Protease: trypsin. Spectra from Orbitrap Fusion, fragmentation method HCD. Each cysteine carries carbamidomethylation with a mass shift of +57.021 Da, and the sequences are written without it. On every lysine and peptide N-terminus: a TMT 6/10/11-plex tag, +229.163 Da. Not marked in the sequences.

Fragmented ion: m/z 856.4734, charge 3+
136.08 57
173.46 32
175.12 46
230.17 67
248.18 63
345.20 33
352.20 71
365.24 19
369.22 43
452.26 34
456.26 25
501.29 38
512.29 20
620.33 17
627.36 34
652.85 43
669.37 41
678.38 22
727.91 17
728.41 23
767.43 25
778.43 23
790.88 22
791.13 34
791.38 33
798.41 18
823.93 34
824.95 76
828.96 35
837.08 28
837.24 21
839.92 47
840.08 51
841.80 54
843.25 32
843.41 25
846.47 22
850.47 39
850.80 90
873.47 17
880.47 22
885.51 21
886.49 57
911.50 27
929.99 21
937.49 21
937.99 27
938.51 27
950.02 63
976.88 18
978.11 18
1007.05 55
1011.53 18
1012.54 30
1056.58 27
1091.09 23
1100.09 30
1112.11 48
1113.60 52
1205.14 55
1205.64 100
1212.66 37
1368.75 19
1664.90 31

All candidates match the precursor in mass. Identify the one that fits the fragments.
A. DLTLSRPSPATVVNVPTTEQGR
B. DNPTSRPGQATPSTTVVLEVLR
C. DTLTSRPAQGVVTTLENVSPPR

The peptide is DTLTSRPAQGVVTTLENVSPPR (C). Matched b and y ions by option: 4 for A, 4 for B and 23 for C.

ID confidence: 99%
Peak annotations:
  850.80 parent-NH3+++
  352.20 y3-NH3+
  230.17 tag ion
  950.02 b16++
  886.49 b6-NH3+
  1007.05 b17++
  1113.60 y10+
  1112.11 y21++
  175.12 y1+
  369.22 y3+
  669.37 y6+
  850.47 parent-H2O+++
  1212.66 y11+
  828.96 b14++
  452.26 b6++
  345.20 b1+
  1664.90 y16+
  1100.09 b19++
  1012.54 y9+
  911.50 y8+
  1056.58 b18++
  456.26 y4+
  778.43 b13++
  1091.09 b19-H2O++
  728.41 b12++ iso1
  678.38 b11++
  885.51 b15++
  1368.75 y13+
  798.41 y7+
  727.91 b12++
  620.33 b10-NH3++